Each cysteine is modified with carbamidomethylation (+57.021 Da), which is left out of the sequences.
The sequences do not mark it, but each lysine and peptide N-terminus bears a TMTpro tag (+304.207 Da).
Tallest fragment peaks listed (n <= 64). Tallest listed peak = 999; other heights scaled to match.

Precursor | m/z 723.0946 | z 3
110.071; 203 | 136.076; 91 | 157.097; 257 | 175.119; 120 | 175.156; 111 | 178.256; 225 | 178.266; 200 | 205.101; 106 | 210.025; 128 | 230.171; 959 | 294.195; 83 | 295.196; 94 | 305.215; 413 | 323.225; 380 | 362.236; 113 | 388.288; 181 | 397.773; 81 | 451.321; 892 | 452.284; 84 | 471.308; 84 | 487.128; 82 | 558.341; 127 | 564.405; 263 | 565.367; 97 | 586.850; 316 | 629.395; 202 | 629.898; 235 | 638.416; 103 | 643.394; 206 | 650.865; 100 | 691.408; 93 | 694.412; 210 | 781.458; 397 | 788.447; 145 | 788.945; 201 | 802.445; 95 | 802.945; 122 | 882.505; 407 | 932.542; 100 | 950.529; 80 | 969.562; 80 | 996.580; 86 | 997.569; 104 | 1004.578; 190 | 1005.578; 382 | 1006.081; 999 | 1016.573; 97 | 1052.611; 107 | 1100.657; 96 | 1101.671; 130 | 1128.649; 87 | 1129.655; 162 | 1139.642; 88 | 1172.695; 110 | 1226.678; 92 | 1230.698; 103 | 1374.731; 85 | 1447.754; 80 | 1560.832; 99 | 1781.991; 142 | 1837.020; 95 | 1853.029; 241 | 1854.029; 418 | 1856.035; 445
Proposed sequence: GKFSSGITGCIK (99%)
Calculated mass: 2166.2652 Da; Cleavages seen: 10 of 11; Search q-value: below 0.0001; Protein: Basement membrane-specific heparan sulfate proteoglycan core protein (Hspg2, Q05793); Position in protein: 3662-3673; Species: Mus musculus; Stretches of unproven order: G9-C10
Matched peaks:
ion	m/z
whole tag	305.215
b1	362.236
b2++	397.773
y1	451.321
b3++	471.308
b5++	558.341
y2	564.405
b6++	586.850
b7++	643.394
y4	781.458
b10++	802.445
b10++ iso1	802.945
y5	882.505
y7	1052.611
y8	1139.642
b6	1172.695
y9	1226.678

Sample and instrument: The origin of the sample is Mus musculus. Experimental condition: material: heart. Proteins were subjected to digestion with trypsin. Fragmentation was carried out by HCD, with Orbitrap Fusion Lumos as the instrument.